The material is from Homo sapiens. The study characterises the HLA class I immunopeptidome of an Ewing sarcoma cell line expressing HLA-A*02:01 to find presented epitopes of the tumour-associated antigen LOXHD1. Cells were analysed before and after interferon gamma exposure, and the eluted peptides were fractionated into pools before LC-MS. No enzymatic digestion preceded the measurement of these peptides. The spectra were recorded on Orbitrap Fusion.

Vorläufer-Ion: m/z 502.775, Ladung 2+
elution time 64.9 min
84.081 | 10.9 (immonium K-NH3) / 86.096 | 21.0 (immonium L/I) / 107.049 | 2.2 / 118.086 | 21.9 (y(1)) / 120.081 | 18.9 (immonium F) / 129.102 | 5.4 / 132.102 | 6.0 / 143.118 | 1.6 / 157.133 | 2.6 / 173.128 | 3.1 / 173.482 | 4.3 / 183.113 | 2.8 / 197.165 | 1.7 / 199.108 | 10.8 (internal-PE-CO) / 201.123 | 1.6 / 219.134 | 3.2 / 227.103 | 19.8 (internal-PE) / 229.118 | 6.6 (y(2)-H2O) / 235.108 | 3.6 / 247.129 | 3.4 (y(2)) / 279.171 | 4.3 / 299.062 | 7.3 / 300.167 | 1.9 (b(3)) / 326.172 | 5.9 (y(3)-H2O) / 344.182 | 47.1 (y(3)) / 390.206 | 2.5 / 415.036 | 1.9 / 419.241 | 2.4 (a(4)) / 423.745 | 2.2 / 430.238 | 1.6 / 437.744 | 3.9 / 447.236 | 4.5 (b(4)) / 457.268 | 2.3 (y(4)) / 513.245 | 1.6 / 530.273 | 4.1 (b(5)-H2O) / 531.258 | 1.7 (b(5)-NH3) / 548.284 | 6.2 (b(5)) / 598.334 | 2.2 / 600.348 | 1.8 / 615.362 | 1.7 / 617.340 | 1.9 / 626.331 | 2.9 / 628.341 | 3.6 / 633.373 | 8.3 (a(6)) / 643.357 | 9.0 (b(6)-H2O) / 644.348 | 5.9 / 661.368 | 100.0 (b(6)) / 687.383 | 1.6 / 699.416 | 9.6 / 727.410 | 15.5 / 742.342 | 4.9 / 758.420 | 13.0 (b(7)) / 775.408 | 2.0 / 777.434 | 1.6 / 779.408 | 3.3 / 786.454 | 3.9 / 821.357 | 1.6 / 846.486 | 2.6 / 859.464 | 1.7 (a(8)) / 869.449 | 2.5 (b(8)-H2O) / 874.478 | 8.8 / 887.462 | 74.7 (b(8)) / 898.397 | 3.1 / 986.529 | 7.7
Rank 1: KGNFTLPEV [near certain]
Molecular formula: C46H73N11O14 | Explained intensity: 73% | Backbone bonds with an ion: 6 of 8 | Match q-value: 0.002 | Measured neutral mass: 1003.535 Da